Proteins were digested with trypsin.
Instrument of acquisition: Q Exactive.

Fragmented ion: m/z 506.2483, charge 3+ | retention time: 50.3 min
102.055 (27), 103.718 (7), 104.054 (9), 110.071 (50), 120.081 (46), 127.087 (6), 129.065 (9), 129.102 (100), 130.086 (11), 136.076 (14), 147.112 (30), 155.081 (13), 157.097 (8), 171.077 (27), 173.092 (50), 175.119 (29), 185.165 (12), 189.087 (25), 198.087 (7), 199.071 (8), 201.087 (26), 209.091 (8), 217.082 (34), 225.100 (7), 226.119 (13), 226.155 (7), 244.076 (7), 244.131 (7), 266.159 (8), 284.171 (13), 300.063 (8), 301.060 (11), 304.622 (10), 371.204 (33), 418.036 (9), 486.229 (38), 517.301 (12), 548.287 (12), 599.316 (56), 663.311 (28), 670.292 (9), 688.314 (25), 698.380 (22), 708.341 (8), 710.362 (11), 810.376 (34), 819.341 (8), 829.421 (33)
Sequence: TDEDKVMVLDSHK 0.99
Chemical formula: C63H105N17O24S
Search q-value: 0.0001
Measured neutral mass: 1515.723 Da
Stretches of unproven order: E3-V6
What each peak is: imm. E at 102.055; imm. M at 104.054; imm. H at 110.071; y1-H2O at 129.102; y1-NH3 at 130.086; y1 at 147.112; a2 at 189.087; b2-H2O at 199.071; b2 at 217.082; int(SH) at 225.100; y2-H2O at 266.159; y2 at 284.171; y3 at 371.204; y4 at 486.229; y5 at 599.316; b6 at 688.314; y6 at 698.380; y12²⁺ at 708.341; y7 at 829.421